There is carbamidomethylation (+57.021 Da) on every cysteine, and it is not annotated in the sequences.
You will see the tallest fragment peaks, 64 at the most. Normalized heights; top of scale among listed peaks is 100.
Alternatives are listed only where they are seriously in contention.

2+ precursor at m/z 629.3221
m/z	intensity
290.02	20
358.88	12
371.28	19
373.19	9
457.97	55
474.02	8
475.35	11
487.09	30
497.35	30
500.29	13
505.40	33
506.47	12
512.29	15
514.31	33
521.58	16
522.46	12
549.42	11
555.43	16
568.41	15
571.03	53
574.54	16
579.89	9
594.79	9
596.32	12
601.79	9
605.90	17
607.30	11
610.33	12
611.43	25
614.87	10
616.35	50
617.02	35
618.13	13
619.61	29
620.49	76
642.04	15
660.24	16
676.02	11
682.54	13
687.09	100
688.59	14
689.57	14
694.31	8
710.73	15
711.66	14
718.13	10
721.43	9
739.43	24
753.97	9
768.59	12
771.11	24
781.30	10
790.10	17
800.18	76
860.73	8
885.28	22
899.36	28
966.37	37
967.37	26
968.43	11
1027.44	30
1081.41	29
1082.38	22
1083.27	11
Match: TEQVIAENPEK
Chance of being right: 99%
Modified residues: none
Formula: C53H88N14O21
Monoisotopic mass: 1256.6248 Da
Precursor error: +3.8 ppm
Share of listed intensity explained: 44%
Protein match: 6-phosphogluconate dehydrogenase, decarboxylating (C8U37_10721, A0A2T5ILF1)
Residues: 39-49
Protein's organism: Trichococcus patagoniensis
Precursor neutral mass: 1256.630 Da
Residues the ladder does not order: T1-E2, P9-K11
Annotation: 358.88 -> b3; 373.19 -> y3; 457.97 -> b4; 487.09 -> y4; 514.31 -> y9++; 571.03 -> b5; 616.35 -> y5; 620.49 -> precursor-H2O++; 642.04 -> b6; 687.09 -> y6; 771.11 -> b7; 800.18 -> y7; 885.28 -> b8; 899.36 -> y8; 1027.44 -> y9

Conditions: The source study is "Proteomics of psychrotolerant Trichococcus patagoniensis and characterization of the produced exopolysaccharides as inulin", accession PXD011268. Source organism: Trichococcus patagoniensis. Experimental condition: strain: DSM 18806T; material: cells; treatment: growth at 30 °C; extract: French press lysate, in-gel tryptic digest; fraction: gel slice b. Enzyme used for proteolysis: trypsin. MS2 spectra: CID, acquired on LTQ Orbitrap. Low-resolution MS/MS; allow 0.5 m/z on fragment masses.